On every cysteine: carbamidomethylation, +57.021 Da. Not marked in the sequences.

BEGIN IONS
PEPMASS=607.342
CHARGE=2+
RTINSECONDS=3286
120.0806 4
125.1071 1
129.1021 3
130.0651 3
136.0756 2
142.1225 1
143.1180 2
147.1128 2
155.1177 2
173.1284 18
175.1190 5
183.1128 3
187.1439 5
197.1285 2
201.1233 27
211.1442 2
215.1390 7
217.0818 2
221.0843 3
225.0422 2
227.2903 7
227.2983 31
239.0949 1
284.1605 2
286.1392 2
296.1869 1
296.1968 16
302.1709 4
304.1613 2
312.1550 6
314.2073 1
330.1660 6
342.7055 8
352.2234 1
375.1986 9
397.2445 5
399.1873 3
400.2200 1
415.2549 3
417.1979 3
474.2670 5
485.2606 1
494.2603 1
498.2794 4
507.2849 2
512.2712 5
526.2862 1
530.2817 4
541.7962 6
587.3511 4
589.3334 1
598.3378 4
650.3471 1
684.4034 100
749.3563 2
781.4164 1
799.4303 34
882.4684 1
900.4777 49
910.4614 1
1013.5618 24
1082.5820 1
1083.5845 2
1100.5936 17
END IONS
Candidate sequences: {"LSLTDPLVAER": 0.99}
Modified residues: none | Molecular formula: C53H92N14O18 | Monoisotopic mass: 1212.6714 Da | Matched intensity: 83% | Cleavages seen: 10 of 10 | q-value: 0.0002 | Taxon: Homo sapiens | Observed mass: 1212.669 Da
Fragment annotation: 175.1190 [y1] | 304.1613 [y2] | 375.1986 [y3] | 474.2670 [y4] | 587.3511 [y5] | 684.4034 [y6] | 342.7055 [y6^2] | 799.4303 [y7] | 400.2200 [y7^2] | 900.4777 [y8] | 1013.5618 [y9] | 507.2849 [y9^2] | 1100.5936 [y10] | 201.1233 [b2] | 314.2073 [b3] | 415.2549 [b4] | 530.2817 [b5] | 781.4164 [y7-H2O] | 882.4684 [y8-H2O] | 498.2794 [y9-H2O^2] | 1082.5820 [y10-H2O] | 541.7962 [y10-H2O^2] | 183.1128 [b2-H2O] | 296.1968 [b3-H2O] | 397.2445 [b4-H2O] | 512.2712 [b5-H2O] | 173.1284 [a2] | 598.3378 [prec-H2O^2] | 187.1439 [int. LT-CO] | 197.1285 [int. LT-H2O] | 211.1442 [int. PL] | 215.1390 [int. LT] | 217.0818 [int. TD] | 284.1605 [int. SLT-H2O] | 302.1709 [int. SLT] | 312.1550 [int. LTD-H2O] | 330.1660 [int. LTD] | 417.1979 [int. SLTD] | 1083.5845 [y10-H2O isotope]

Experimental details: Organism(s): Homo sapiens. Protease used: trypsin. How were the spectra acquired? On Orbitrap Exploris 480, using HCD.